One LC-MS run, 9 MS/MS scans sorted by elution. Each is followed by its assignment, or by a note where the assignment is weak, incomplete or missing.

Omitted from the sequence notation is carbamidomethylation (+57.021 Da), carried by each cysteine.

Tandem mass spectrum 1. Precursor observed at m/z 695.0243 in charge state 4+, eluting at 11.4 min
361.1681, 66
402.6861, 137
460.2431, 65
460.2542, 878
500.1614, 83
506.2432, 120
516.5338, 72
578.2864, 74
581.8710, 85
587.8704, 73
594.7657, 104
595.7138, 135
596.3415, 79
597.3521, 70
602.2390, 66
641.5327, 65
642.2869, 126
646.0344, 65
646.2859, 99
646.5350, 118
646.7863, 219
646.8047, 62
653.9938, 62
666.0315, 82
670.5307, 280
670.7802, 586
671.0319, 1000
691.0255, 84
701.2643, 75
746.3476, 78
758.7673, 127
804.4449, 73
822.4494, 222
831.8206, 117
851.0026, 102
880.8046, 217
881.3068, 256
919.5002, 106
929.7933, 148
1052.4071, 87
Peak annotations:
ion	m/z
y5	596.3415
y7	822.4494
y8	919.5002
y8++	460.2542
y11++	646.8047
b4	506.2432
b16++	929.7933
y7-H2O	804.4449
b8-H3PO4++	402.6861
b14-H3PO4++	758.7673
b16-H3PO4++	880.8046
prec-H3PO4++++	670.5307
prec-H3PO4++++ M+1	670.7802
prec-H3PO4++++ M+2	671.0319
b16-H3PO4++ M+1	881.3068
Proposed peptide: DRPHAS(+79.97)GTDGDES(+79.97)EEDPPEHKPSK [possible]; alternatively DRPHASGT(+79.97)DGDES(+79.97)EEDPPEHKPSK [unlikely]; alternatively DRPHAS(+79.97)GT(+79.97)DGDESEEDPPEHKPSK [unlikely]

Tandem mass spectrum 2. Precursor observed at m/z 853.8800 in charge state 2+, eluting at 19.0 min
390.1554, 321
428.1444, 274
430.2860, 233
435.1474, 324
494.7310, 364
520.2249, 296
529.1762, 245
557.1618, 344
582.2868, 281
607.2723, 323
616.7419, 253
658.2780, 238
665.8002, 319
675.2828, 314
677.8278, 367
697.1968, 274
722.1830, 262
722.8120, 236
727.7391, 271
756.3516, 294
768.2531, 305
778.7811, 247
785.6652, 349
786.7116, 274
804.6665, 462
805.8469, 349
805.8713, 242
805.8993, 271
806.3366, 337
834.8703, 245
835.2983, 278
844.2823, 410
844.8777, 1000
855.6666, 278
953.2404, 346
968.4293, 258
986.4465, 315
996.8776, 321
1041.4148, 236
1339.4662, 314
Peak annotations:
ion	m/z
y3	430.2860
y7	986.4465
y11++	722.8120
b5	607.2723
y7-H2O	968.4293
prec-H2O++	844.8777
Proposed peptide: VYDQTNPY(+79.97)TDVRR [possible]; alternatively VYDQTNPYT(+79.97)DVRR [possible]

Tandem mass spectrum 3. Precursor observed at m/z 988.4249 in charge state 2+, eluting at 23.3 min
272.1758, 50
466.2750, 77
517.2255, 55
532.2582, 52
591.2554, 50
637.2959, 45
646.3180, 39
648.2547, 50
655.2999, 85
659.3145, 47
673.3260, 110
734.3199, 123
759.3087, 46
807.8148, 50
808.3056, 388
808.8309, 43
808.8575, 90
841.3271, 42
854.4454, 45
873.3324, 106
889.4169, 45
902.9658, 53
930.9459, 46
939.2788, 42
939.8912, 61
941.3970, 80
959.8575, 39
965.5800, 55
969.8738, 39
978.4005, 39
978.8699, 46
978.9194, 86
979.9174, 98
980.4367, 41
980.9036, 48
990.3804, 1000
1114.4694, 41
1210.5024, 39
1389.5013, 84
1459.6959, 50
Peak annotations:
ion	m/z
y2	272.1758
y6	734.3199
y8	978.4005
b6	517.2255
b8	673.3260
b8-H2O	655.2999
b13-H2O	980.4367
prec-NH3++	979.9174
Proposed peptide: SSEGGVGVGPGGGDEPPTS(+79.97)PR [probable]; alternatively SSEGGVGVGPGGGDEPPT(+79.97)SPR [unlikely]

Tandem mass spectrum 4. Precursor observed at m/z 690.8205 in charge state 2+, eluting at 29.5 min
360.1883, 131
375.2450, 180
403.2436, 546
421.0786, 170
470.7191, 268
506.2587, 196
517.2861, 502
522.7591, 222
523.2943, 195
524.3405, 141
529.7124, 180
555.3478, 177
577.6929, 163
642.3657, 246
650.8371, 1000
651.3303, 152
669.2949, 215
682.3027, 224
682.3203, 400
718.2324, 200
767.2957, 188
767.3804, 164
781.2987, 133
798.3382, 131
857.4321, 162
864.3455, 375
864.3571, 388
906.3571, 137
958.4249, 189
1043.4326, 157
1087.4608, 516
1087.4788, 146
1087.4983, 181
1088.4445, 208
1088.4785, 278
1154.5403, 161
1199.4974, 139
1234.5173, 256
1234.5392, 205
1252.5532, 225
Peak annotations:
ion	m/z
y5	767.2957
y6	864.3571
b3	403.2436
b4	517.2861
b7	958.4249
b8	1087.4608
b9	1234.5392
y4-H2O	506.2587
a3	375.2450
prec-NH3++	682.3027
Proposed peptide: RVFNPY(+79.97)TEFK [confident]

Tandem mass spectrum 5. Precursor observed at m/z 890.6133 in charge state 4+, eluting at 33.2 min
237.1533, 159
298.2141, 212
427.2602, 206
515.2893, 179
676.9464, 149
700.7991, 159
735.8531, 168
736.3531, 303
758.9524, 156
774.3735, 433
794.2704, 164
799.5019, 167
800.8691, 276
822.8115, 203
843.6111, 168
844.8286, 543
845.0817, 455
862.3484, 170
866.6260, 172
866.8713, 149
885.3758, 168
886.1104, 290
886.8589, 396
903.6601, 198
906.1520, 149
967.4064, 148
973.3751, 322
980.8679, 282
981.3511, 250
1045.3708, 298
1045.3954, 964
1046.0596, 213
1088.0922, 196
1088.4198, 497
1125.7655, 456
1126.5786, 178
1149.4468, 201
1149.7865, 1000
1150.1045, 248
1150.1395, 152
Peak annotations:
ion	m/z
y14++	822.8115
y17++	980.8679
y18++	1045.3708
y28+++	1088.0922
y29+++	1125.7655
y30+++	1149.4468
y30++++	862.3484
b3	298.2141
b4	427.2602
b13++	735.8531
prec-H2O++++	886.1104
y28+++ M+1	1088.4198
Proposed peptide: IALESEGRPEEQMESDNCSGGDDDWTHLSS(+79.97)K [unlikely]; alternatively IALESEGRPEEQMESDNCSGGDDDWTHLS(+79.97)SK [unlikely]; alternatively IALESEGRPEEQMESDNCS(+79.97)GGDDDWTHLSSK [unlikely]

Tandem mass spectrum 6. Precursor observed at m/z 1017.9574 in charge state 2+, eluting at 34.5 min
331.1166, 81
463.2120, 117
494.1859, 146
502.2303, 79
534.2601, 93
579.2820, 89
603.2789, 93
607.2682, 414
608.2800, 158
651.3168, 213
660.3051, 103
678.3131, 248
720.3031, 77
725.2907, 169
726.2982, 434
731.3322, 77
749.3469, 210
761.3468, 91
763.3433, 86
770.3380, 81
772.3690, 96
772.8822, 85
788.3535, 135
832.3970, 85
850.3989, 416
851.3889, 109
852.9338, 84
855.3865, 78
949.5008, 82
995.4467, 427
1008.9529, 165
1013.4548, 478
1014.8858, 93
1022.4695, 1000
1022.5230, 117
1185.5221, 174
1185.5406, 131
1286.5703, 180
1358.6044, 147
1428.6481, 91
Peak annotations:
ion	m/z
y6	725.2907
y9	1022.4695
y10	1185.5221
y11	1286.5703
y13	1428.6481
b5	494.1859
b6	607.2682
b7	678.3131
b8	749.3469
b9	850.3989
b10	1013.4548
b7-H2O	660.3051
b8-H2O	731.3322
b9-H2O	832.3970
b10-H2O	995.4467
prec-H2O++	1008.9529
Proposed peptide: GSEGYLAATYPTVGQTS(+79.97)PR [likely]; alternatively GSEGYLAATYPTVGQT(+79.97)SPR [unlikely]

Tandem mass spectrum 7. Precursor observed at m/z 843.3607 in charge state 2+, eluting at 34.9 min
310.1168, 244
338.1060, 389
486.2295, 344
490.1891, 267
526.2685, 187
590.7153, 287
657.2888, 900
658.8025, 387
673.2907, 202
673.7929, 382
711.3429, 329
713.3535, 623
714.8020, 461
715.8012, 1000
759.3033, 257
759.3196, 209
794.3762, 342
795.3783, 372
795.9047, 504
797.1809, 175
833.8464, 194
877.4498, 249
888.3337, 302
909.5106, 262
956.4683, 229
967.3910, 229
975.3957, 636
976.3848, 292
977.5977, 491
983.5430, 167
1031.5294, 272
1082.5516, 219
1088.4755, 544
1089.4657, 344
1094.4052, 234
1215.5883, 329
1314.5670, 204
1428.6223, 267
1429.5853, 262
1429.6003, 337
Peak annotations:
ion	m/z
y6	759.3033
y7	888.3337
y8	975.3957
y9	1088.4755
y11++	657.2888
y12	1428.6223
y12++	714.8020
b6	711.3429
y11-H3PO4	1215.5883
prec-H3PO4++	794.3762
Proposed peptide: WADPQISESNFS(+79.97)PK [likely]; alternatively WADPQISES(+79.97)NFSPK [unlikely]

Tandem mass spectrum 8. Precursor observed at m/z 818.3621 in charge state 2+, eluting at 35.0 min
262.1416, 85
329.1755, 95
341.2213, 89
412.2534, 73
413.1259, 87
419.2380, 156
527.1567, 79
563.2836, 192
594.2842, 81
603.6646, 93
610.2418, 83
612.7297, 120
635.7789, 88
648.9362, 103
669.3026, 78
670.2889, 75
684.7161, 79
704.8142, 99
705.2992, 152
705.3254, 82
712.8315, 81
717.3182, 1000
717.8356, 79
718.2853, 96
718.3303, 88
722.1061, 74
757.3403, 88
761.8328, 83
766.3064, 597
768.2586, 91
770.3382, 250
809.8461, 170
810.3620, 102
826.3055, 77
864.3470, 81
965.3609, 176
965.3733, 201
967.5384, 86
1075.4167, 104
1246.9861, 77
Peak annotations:
ion	m/z
y2	262.1416
y7	965.3733
y9++	612.7297
b3	341.2213
b4	412.2534
y8-H2O	1075.4167
prec-NH3++	809.8461
Proposed peptide: VQLAMQTY(+79.97)EMVDK [likely]; alternatively VQLAMQT(+79.97)YEMVDK [unlikely]

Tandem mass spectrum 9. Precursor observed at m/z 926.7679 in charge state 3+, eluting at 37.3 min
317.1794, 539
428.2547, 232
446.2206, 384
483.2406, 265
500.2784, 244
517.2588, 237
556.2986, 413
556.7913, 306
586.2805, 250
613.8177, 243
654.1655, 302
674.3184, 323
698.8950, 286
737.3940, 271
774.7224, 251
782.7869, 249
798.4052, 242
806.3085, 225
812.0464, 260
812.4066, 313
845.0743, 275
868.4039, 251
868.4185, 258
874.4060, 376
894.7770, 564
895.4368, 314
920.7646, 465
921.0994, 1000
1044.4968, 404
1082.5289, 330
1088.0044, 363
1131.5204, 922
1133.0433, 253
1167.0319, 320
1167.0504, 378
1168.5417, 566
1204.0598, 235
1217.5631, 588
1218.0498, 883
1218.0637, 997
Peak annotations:
ion	m/z
y9++	556.2986
y13++	798.4052
y17++	1044.4968
y18++	1088.0044
y19++	1131.5204
y20++	1167.0319
y21++	1217.5631
b5	446.2206
b6	517.2588
y19-H3PO4++	1082.5289
b7-H2O	586.2805
prec-H2O+++	920.7646
prec-NH3+++	921.0994
y21++ M+1	1218.0637
Proposed peptide: SASVTASSES(+79.97)PVEIQNPYLHVEPEK [likely]; alternatively SASVTASSESPVEIQNPY(+79.97)LHVEPEK [unlikely]

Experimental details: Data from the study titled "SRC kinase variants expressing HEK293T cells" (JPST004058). Taxonomy: Homo sapiens. Recorded for this sample: strain: HEK293T; material: cell lysate; extract: TiO2 phosphopeptide enrichment. The peptides result from digestion with trypsin.